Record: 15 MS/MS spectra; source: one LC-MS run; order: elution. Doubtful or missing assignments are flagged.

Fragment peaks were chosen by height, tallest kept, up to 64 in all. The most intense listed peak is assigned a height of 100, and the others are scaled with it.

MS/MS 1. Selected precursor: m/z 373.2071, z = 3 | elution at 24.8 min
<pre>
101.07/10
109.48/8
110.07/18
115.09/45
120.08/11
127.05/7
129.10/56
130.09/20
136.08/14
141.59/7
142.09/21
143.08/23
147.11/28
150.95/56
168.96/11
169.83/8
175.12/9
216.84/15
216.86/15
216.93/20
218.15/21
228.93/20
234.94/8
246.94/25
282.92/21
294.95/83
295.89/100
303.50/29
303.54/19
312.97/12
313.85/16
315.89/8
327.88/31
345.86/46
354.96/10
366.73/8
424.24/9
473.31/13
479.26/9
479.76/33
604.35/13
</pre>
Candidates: {"AAQDKMGVVAK": "firm"}
Modifications: none
Precursor mass error: +3.0 ppm
Bonds covered: 7 of 10
Fragment matches:
<pre>
101.07/10 Imm-Q
109.48/8 ?
110.07/18 ?
115.09/45 a2
120.08/11 ?
127.05/7 ?
129.10/56 y1-H2O
130.09/20 y1-NH3
136.08/14 ?
141.59/7 ?
142.09/21 ?
143.08/23 b2
147.11/28 y1
150.95/56 ?
168.96/11 ?
169.83/8 ?
175.12/9 ?
216.84/15 ?
216.86/15 ?
216.93/20 ?
218.15/21 y2
228.93/20 ?
234.94/8 ?
246.94/25 ?
282.92/21 ?
294.95/83 ?
295.89/100 ?
303.50/29 ?
303.54/19 ?
312.97/12 ?
313.85/16 ?
315.89/8 ?
327.88/31 ?
345.86/46 ?
354.96/10 ?
366.73/8 y7++
424.24/9 y8++
473.31/13 y5
479.26/9 ?
479.76/33 y9-NH3++
604.35/13 y6
</pre>

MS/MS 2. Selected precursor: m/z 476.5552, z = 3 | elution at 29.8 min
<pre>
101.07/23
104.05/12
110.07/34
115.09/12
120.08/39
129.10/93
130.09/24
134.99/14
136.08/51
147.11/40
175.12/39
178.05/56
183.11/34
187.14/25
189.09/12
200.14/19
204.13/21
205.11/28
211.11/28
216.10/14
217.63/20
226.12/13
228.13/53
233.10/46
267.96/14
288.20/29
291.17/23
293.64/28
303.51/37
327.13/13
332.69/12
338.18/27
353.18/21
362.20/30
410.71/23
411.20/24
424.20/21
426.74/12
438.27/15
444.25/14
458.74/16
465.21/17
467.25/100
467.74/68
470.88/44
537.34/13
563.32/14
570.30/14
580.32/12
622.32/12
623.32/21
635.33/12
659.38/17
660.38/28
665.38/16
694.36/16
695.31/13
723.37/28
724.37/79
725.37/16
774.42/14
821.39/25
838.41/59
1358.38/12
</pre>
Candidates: {"HRYEFNNEYR": "fair"}
Fragment matches:
<pre>
101.07/23 ?
104.05/12 ?
110.07/34 Imm-H
115.09/12 ?
120.08/39 Imm-F
129.10/93 ?
130.09/24 ?
134.99/14 ?
136.08/51 Imm-Y
147.11/40 ?
175.12/39 y1
178.05/56 ?
183.11/34 ?
187.14/25 ?
189.09/12 ?
200.14/19 ?
204.13/21 ?
205.11/28 ?
211.11/28 ?
216.10/14 ?
217.63/20 ?
226.12/13 ?
228.13/53 ?
233.10/46 ?
267.96/14 ?
288.20/29 ?
291.17/23 ?
293.64/28 b4++
303.51/37 ?
327.13/13 ?
332.69/12 ?
338.18/27 y2
353.18/21 ?
362.20/30 ?
410.71/23 ?
411.20/24 ?
424.20/21 b6++
426.74/12 ?
438.27/15 ?
444.25/14 ?
458.74/16 ?
465.21/17 ?
467.25/100 ?
467.74/68 ?
470.88/44 parent-NH3+++
537.34/13 ?
563.32/14 ?
570.30/14 ?
580.32/12 ?
622.32/12 ?
623.32/21 ?
635.33/12 ?
659.38/17 ?
660.38/28 ?
665.38/16 ?
694.36/16 ?
695.31/13 y5
723.37/28 ?
724.37/79 ?
725.37/16 ?
774.42/14 ?
821.39/25 ?
838.41/59 ?
1358.38/12 ?
</pre>

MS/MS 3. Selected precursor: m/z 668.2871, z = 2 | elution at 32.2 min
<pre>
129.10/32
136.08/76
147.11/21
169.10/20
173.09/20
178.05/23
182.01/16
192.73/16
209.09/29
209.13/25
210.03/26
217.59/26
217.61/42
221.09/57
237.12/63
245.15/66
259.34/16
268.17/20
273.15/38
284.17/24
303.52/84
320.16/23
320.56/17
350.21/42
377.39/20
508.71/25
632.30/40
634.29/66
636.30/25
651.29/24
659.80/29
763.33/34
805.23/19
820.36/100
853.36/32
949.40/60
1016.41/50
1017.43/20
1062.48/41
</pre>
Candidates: {"YGVYSDYGM[Oxidation]HK": "firm"}
Modifications: oxidation on M9
Precursor mass error: -0.4 ppm
Bonds covered: 6 of 10
Fragment matches:
<pre>
129.10/32 y1-H2O
136.08/76 Imm-Y
147.11/21 y1
169.10/20 ?
173.09/20 ?
178.05/23 ?
182.01/16 ?
192.73/16 ?
209.09/29 ?
209.13/25 ?
210.03/26 ?
217.59/26 ?
217.61/42 ?
221.09/57 b2
237.12/63 ?
245.15/66 ?
259.34/16 ?
268.17/20 ?
273.15/38 ?
284.17/24 y2
303.52/84 ?
320.16/23 b3
320.56/17 ?
350.21/42 ?
377.39/20 ?
508.71/25 y8++
632.30/40 ?
634.29/66 ?
636.30/25 ?
651.29/24 y5
659.80/29 ?
763.33/34 ?
805.23/19 ?
820.36/100 ?
853.36/32 y7
949.40/60 ?
1016.41/50 y8
1017.43/20 ?
1062.48/41 ?
</pre>

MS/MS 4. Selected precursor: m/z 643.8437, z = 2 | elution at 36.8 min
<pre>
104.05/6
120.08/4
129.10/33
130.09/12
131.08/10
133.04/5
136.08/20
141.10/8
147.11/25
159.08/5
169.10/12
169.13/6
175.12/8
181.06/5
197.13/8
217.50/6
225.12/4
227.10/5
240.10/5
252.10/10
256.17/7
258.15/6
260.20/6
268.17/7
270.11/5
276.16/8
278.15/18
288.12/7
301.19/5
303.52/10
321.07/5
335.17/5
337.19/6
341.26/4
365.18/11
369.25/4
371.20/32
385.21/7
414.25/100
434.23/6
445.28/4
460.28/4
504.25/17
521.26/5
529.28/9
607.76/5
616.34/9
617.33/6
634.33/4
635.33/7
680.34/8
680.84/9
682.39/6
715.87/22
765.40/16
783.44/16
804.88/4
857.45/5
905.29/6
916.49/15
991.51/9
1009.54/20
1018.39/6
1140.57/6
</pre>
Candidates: {"RVDPTLTPEMK": "firm"}
Modifications: none
Precursor mass error: +2.2 ppm
Bonds covered: 5 of 10
Fragment matches:
<pre>
104.05/6 Imm-M
120.08/4 ?
129.10/33 y1-H2O
130.09/12 y1-NH3
131.08/10 ?
133.04/5 ?
136.08/20 ?
141.10/8 ?
147.11/25 y1
159.08/5 ?
169.10/12 ?
169.13/6 ?
175.12/8 ?
181.06/5 ?
197.13/8 ?
217.50/6 ?
225.12/4 ?
227.10/5 ?
240.10/5 ?
252.10/10 ?
256.17/7 ?
258.15/6 ?
260.20/6 ?
268.17/7 ?
270.11/5 ?
276.16/8 b5-H2O++
278.15/18 y2
288.12/7 ?
301.19/5 ?
303.52/10 ?
321.07/5 ?
335.17/5 ?
337.19/6 ?
341.26/4 ?
365.18/11 ?
369.25/4 ?
371.20/32 b3
385.21/7 ?
414.25/100 ?
434.23/6 ?
445.28/4 ?
460.28/4 ?
504.25/17 y4
521.26/5 ?
529.28/9 ?
607.76/5 ?
616.34/9 ?
617.33/6 ?
634.33/4 ?
635.33/7 parent-NH3++
680.34/8 ?
680.84/9 ?
682.39/6 b6
715.87/22 ?
765.40/16 ?
783.44/16 b7
804.88/4 ?
857.45/5 ?
905.29/6 ?
916.49/15 y8
991.51/9 ?
1009.54/20 b9
1018.39/6 ?
1140.57/6 b10
</pre>

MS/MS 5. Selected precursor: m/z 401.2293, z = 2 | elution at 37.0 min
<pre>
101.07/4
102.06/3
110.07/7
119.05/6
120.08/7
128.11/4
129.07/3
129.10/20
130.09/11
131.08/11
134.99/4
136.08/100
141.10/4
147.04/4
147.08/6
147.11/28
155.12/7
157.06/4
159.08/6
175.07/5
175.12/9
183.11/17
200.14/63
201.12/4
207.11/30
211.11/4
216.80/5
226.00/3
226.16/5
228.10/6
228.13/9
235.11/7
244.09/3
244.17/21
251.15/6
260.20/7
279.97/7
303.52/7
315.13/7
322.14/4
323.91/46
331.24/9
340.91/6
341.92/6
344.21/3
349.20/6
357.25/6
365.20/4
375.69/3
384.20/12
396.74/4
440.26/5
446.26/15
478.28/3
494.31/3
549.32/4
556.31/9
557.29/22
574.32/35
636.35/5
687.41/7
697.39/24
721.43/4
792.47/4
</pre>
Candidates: unknown
Some peaks fit a peptide that may have been co-isolated: YASSANLHLPK/3 at m/z 400.88, with 147.11 -> y1 | 235.11 -> b2 | 244.17 -> y2 | 322.14 -> b3 | 357.25 -> y3 | 494.31 -> y4 | 721.43 -> y6 | 792.47 -> y7

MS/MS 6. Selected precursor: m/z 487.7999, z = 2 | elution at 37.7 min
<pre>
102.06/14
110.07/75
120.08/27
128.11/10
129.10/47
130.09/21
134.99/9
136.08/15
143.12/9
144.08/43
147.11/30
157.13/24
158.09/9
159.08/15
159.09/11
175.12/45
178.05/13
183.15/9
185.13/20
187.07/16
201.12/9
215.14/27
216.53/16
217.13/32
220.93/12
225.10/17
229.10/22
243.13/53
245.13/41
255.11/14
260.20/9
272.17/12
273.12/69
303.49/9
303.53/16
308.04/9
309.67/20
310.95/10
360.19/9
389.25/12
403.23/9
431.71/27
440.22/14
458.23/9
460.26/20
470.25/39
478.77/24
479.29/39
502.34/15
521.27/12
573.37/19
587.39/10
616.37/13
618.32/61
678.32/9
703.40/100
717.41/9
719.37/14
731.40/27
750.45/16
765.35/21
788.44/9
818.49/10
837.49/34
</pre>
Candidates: {"RLVVQGFR": "speculative"}
Fragment matches:
<pre>
102.06/14 ?
110.07/75 ?
120.08/27 Imm-F
128.11/10 ?
129.10/47 ?
130.09/21 ?
134.99/9 ?
136.08/15 ?
143.12/9 ?
144.08/43 ?
147.11/30 ?
157.13/24 ?
158.09/9 y1-NH3
159.08/15 ?
159.09/11 ?
175.12/45 y1
178.05/13 ?
183.15/9 ?
185.13/20 ?
187.07/16 ?
201.12/9 ?
215.14/27 ?
216.53/16 ?
217.13/32 ?
220.93/12 ?
225.10/17 ?
229.10/22 ?
243.13/53 ?
245.13/41 ?
255.11/14 ?
260.20/9 ?
272.17/12 ?
273.12/69 ?
303.49/9 ?
303.53/16 ?
308.04/9 ?
309.67/20 ?
310.95/10 ?
360.19/9 ?
389.25/12 ?
403.23/9 ?
431.71/27 ?
440.22/14 ?
458.23/9 ?
460.26/20 ?
470.25/39 ?
478.77/24 ?
479.29/39 parent-NH3++
502.34/15 ?
521.27/12 ?
573.37/19 ?
587.39/10 ?
616.37/13 ?
618.32/61 ?
678.32/9 ?
703.40/100 ?
717.41/9 ?
719.37/14 ?
731.40/27 ?
750.45/16 ?
765.35/21 ?
788.44/9 ?
818.49/10 y7
837.49/34 ?
</pre>

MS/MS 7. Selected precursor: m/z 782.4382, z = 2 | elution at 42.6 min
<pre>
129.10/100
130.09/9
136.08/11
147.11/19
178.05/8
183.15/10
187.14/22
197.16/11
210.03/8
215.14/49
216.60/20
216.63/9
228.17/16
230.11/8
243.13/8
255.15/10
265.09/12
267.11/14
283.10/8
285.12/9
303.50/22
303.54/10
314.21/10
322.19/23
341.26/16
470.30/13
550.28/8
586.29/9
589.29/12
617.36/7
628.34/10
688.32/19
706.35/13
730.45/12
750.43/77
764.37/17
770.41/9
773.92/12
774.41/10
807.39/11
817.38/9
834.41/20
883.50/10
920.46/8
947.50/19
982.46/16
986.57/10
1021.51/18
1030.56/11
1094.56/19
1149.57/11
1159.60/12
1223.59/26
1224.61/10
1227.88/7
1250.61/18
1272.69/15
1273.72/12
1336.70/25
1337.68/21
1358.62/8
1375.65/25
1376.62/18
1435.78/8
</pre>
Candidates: {"KVIEFLQQQM[Oxidation]GVK": "good"}
Modifications: oxidation on M10
Precursor mass error: +8.2 ppm
Bonds covered: 9 of 12
Fragment matches:
<pre>
129.10/100 y1-H2O
130.09/9 y1-NH3
136.08/11 ?
147.11/19 y1
178.05/8 ?
183.15/10 ?
187.14/22 ?
197.16/11 ?
210.03/8 ?
215.14/49 ?
216.60/20 ?
216.63/9 ?
228.17/16 b2
230.11/8 ?
243.13/8 ?
255.15/10 ?
265.09/12 ?
267.11/14 ?
283.10/8 ?
285.12/9 ?
303.50/22 ?
303.54/10 ?
314.21/10 ?
322.19/23 ?
341.26/16 b3
470.30/13 b4
550.28/8 ?
586.29/9 ?
589.29/12 ?
617.36/7 b5
628.34/10 ?
688.32/19 ?
706.35/13 y6
730.45/12 b6
750.43/77 parent-CH4SO++
764.37/17 ?
770.41/9 y7-CH4SO
773.92/12 parent-NH3++
774.41/10 ?
807.39/11 ?
817.38/9 y7-NH3
834.41/20 y7
883.50/10 y8-CH4SO
920.46/8 ?
947.50/19 y8
982.46/16 ?
986.57/10 b8
1021.51/18 ?
1030.56/11 y9-CH4SO
1094.56/19 y9
1149.57/11 ?
1159.60/12 ?
1223.59/26 y10
1224.61/10 ?
1227.88/7 ?
1250.61/18 ?
1272.69/15 ?
1273.72/12 ?
1336.70/25 y11
1337.68/21 ?
1358.62/8 ?
1375.65/25 ?
1376.62/18 ?
1435.78/8 y12
</pre>

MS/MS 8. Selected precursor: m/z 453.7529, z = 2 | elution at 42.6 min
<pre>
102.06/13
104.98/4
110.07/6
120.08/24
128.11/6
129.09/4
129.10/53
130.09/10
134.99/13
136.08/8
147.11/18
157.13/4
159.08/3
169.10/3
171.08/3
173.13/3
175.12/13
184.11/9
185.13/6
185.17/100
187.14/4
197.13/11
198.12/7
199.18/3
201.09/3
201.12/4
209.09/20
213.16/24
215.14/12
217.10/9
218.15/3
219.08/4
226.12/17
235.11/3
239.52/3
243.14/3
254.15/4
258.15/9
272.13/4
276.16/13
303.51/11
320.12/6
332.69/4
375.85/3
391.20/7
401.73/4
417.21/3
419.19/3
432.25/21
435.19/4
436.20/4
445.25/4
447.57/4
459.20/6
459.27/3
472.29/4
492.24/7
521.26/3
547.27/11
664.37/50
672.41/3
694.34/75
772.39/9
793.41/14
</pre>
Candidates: {"LVFDGVEK": "good"}
Modifications: none
Precursor mass error: +6.0 ppm
Bonds covered: 6 of 7
Fragment matches:
<pre>
102.06/13 Imm-E
104.98/4 ?
110.07/6 ?
120.08/24 Imm-F
128.11/6 ?
129.09/4 ?
129.10/53 y1-H2O
130.09/10 y1-NH3
134.99/13 ?
136.08/8 ?
147.11/18 y1
157.13/4 ?
159.08/3 ?
169.10/3 ?
171.08/3 ?
173.13/3 ?
175.12/13 ?
184.11/9 ?
185.13/6 ?
185.17/100 a2
187.14/4 ?
197.13/11 ?
198.12/7 ?
199.18/3 ?
201.09/3 ?
201.12/4 ?
209.09/20 ?
213.16/24 b2
215.14/12 ?
217.10/9 ?
218.15/3 ?
219.08/4 ?
226.12/17 ?
235.11/3 ?
239.52/3 ?
243.14/3 ?
254.15/4 ?
258.15/9 y2-H2O
272.13/4 int(DGV)
276.16/13 y2
303.51/11 ?
320.12/6 int(FDG)
332.69/4 ?
375.85/3 ?
391.20/7 ?
401.73/4 ?
417.21/3 ?
419.19/3 int(VFDG)
432.25/21 y4
435.19/4 ?
436.20/4 ?
445.25/4 ?
447.57/4 ?
459.20/6 ?
459.27/3 ?
472.29/4 ?
492.24/7 ?
521.26/3 ?
547.27/11 y5
664.37/50 ?
672.41/3 ?
694.34/75 y6
772.39/9 ?
793.41/14 y7
</pre>

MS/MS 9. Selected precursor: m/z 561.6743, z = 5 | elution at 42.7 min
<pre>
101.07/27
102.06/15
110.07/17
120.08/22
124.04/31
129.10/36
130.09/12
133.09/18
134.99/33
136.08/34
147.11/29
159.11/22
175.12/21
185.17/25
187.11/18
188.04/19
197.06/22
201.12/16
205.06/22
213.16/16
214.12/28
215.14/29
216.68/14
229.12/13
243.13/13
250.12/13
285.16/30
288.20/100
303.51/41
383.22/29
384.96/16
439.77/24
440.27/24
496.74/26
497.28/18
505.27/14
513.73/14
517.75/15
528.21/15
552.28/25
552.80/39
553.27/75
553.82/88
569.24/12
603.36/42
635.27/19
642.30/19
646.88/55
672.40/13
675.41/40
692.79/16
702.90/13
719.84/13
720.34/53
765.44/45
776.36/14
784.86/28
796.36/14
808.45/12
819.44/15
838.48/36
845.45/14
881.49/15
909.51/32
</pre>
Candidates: {"GM[Oxidation]M[Oxidation]TTIHSYTNDQSVLDLPHKDLR": "good"}
Modifications: oxidation on M2 and oxidation on M3
Precursor mass error: +2.9 ppm
Bonds covered: 11 of 23
Fragment matches:
<pre>
101.07/27 Imm-Q
102.06/15 ?
110.07/17 Imm-H
120.08/22 ?
124.04/31 ?
129.10/36 ?
130.09/12 ?
133.09/18 ?
134.99/33 ?
136.08/34 Imm-Y
147.11/29 ?
159.11/22 ?
175.12/21 y1
185.17/25 ?
187.11/18 ?
188.04/19 ?
197.06/22 ?
201.12/16 ?
205.06/22 b2
213.16/16 ?
214.12/28 ?
215.14/29 ?
216.68/14 ?
229.12/13 ?
243.13/13 ?
250.12/13 ?
285.16/30 ?
288.20/100 y2
303.51/41 ?
383.22/29 y6++
384.96/16 ?
439.77/24 y7++
440.27/24 y7++ isotope
496.74/26 ?
497.28/18 y8++
505.27/14 ?
513.73/14 ?
517.75/15 ?
528.21/15 ?
552.28/25 ?
552.80/39 ?
553.27/75 ?
553.82/88 y9++
569.24/12 b10-H2O++
603.36/42 y10++
635.27/19 b11++
642.30/19 ?
646.88/55 y11++
672.40/13 ?
675.41/40 ?
692.79/16 b12++
702.90/13 ?
719.84/13 ?
720.34/53 ?
765.44/45 y6
776.36/14 ?
784.86/28 ?
796.36/14 ?
808.45/12 ?
819.44/15 ?
838.48/36 ?
845.45/14 ?
881.49/15 ?
909.51/32 ?
</pre>

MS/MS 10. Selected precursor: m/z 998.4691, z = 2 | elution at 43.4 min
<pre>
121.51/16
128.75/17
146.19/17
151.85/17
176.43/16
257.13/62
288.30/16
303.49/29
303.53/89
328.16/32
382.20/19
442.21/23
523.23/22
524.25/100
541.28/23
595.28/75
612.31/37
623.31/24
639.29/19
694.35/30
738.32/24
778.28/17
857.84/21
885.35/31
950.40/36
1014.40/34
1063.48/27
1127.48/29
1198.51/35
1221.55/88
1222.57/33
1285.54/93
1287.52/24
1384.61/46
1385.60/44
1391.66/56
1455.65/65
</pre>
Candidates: {"AANAGGVAVSSLEMSQNSM[Oxidation]R": "good"}
Modifications: oxidation on M19
Precursor mass error: +4.3 ppm
Bonds covered: 9 of 19
Fragment matches:
<pre>
121.51/16 ?
128.75/17 ?
146.19/17 ?
151.85/17 ?
176.43/16 ?
257.13/62 b3
288.30/16 ?
303.49/29 ?
303.53/89 ?
328.16/32 b4
382.20/19 ?
442.21/23 b6
523.23/22 y4
524.25/100 b7-NH3
541.28/23 b7
595.28/75 b8-NH3
612.31/37 b8
623.31/24 ?
639.29/19 ?
694.35/30 b9-NH3
738.32/24 y6
778.28/17 ?
857.84/21 ?
885.35/31 ?
950.40/36 ?
1014.40/34 ?
1063.48/27 ?
1127.48/29 ?
1198.51/35 y10
1221.55/88 ?
1222.57/33 ?
1285.54/93 y11
1287.52/24 ?
1384.61/46 y12
1385.60/44 ?
1391.66/56 y13-CH4SO
1455.65/65 y13
</pre>

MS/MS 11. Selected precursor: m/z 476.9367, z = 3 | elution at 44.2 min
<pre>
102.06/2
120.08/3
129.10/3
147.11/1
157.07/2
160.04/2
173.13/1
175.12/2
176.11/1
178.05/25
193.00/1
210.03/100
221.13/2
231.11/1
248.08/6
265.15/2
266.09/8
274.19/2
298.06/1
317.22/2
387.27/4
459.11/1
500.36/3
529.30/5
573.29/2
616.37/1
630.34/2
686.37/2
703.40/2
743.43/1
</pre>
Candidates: {"SEKEVLLTPDGLK": "good"}
Modifications: none
Precursor mass error: +0.8 ppm
Bonds covered: 6 of 12
Fragment matches:
<pre>
102.06/2 Imm-E
120.08/3 ?
129.10/3 y1-H2O
147.11/1 y1
157.07/2 ?
160.04/2 ?
173.13/1 ?
175.12/2 ?
176.11/1 ?
178.05/25 ?
193.00/1 ?
210.03/100 ?
221.13/2 ?
231.11/1 ?
248.08/6 ?
265.15/2 y5++
266.09/8 ?
274.19/2 ?
298.06/1 ?
317.22/2 y3
387.27/4 ?
459.11/1 ?
500.36/3 ?
529.30/5 y5
573.29/2 b5
616.37/1 ?
630.34/2 y6
686.37/2 b6
703.40/2 ?
743.43/1 y7
</pre>

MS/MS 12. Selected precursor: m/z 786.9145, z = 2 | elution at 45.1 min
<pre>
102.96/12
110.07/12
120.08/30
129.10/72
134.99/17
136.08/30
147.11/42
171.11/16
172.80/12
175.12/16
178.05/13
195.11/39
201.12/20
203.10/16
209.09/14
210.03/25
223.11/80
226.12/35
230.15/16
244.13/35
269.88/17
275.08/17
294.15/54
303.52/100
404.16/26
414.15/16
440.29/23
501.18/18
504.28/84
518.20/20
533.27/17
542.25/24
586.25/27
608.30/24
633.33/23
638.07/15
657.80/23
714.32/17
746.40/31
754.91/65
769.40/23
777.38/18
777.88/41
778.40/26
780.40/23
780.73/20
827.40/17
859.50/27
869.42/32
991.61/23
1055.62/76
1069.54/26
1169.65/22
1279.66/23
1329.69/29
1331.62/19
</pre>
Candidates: {"DKC[Carbamidomethyl]NPVLLEPIM[Oxidation]K": "firm"}
Modifications: carbamidomethylation on C3 and oxidation on M12
Precursor mass error: +5.9 ppm
Bonds covered: 9 of 12
Fragment matches:
<pre>
102.96/12 ?
110.07/12 ?
120.08/30 ?
129.10/72 y1-H2O
134.99/17 ?
136.08/30 ?
147.11/42 y1
171.11/16 ?
172.80/12 ?
175.12/16 ?
178.05/13 ?
195.11/39 ?
201.12/20 ?
203.10/16 ?
209.09/14 ?
210.03/25 ?
223.11/80 ?
226.12/35 b2-H2O
230.15/16 y2-CH4SO
244.13/35 b2
269.88/17 ?
275.08/17 ?
294.15/54 y2
303.52/100 ?
404.16/26 b3
414.15/16 ?
440.29/23 y4-CH4SO
501.18/18 b4-NH3
504.28/84 y4
518.20/20 b4
533.27/17 ?
542.25/24 ?
586.25/27 ?
608.30/24 ?
633.33/23 y5
638.07/15 ?
657.80/23 ?
714.32/17 b6
746.40/31 y6
754.91/65 parent-CH4SO++
769.40/23 ?
777.38/18 ?
777.88/41 ?
778.40/26 parent-NH3++
780.40/23 ?
780.73/20 ?
827.40/17 b7
859.50/27 y7
869.42/32 ?
991.61/23 ?
1055.62/76 y9
1069.54/26 b9
1169.65/22 y10
1279.66/23 b11
1329.69/29 y11
1331.62/19 ?
</pre>

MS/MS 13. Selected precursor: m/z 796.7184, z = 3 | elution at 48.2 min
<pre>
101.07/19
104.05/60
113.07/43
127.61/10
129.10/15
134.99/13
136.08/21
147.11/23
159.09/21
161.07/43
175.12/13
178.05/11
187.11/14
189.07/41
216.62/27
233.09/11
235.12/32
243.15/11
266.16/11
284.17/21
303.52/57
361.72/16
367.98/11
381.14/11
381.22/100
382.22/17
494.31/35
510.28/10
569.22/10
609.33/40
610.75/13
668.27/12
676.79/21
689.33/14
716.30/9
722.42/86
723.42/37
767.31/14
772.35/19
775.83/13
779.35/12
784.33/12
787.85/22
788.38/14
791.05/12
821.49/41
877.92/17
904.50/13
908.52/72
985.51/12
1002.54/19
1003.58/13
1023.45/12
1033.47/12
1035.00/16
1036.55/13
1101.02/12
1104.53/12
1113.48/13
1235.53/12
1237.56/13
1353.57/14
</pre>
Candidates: {"GMMTTIHSYTNDQSVLDLPHK": "firm"}
Modifications: none
Precursor mass error: +3.5 ppm
Bonds covered: 13 of 20
Fragment matches:
<pre>
101.07/19 Imm-Q
104.05/60 Imm-M
113.07/43 ?
127.61/10 ?
129.10/15 y1-H2O
134.99/13 ?
136.08/21 Imm-Y
147.11/23 y1
159.09/21 ?
161.07/43 a2
175.12/13 ?
178.05/11 ?
187.11/14 int(SV)
189.07/41 b2
216.62/27 ?
233.09/11 int(MT)
235.12/32 int(PH)
243.15/11 ?
266.16/11 ?
284.17/21 y2
303.52/57 ?
361.72/16 y6++
367.98/11 ?
381.14/11 ?
381.22/100 y3
382.22/17 ?
494.31/35 y4
510.28/10 y9-NH3++
569.22/10 ?
609.33/40 y5
610.75/13 b11-NH3++
668.27/12 b12-NH3++
676.79/21 b12++
689.33/14 ?
716.30/9 ?
722.42/86 y6
723.42/37 ?
767.31/14 ?
772.35/19 b7
775.83/13 ?
779.35/12 ?
784.33/12 b14++
787.85/22 ?
788.38/14 ?
791.05/12 parent-NH3+++
821.49/41 y7
877.92/17 ?
904.50/13 ?
908.52/72 y8
985.51/12 ?
1002.54/19 ?
1003.58/13 ?
1023.45/12 ?
1033.47/12 ?
1035.00/16 y18++
1036.55/13 ?
1101.02/12 ?
1104.53/12 ?
1113.48/13 ?
1235.53/12 ?
1237.56/13 b11
1353.57/14 ?
</pre>

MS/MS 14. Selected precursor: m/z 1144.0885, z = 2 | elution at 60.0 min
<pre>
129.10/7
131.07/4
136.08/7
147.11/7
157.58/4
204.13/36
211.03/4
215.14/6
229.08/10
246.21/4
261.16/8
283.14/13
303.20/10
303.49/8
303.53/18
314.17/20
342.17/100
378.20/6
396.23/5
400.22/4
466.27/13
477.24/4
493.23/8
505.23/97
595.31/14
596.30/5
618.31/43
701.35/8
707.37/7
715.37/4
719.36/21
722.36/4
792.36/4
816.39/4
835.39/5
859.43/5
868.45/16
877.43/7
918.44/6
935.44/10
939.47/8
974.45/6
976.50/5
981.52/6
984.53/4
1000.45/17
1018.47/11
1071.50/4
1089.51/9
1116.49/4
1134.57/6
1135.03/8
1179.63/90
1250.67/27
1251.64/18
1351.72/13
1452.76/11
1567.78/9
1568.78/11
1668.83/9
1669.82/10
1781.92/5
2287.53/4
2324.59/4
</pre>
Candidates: no confident match

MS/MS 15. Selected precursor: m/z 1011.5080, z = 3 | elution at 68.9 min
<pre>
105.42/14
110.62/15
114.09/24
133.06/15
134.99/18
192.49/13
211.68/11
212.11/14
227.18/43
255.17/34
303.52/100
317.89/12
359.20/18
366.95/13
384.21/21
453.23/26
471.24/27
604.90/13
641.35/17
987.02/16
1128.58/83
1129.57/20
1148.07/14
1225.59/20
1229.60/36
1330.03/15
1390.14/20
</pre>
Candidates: none found

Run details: Sample species: Cohnella sp. Culture supernatants in LDS buffer, short NuPAGE run, in-gel trypsin digestion; nanoLC C18 110 min gradient on Q Exactive HF-X, positive DDA HCD; MaxQuant LFQ. Experimental condition: strain: 56 VKM B-36720; genome: JAZDQE000000000; material: culture supernatant (secretome); extract: in-gel tryptic digest. Digestion of the proteins employed trypsin. The experiment used HCD for fragmentation.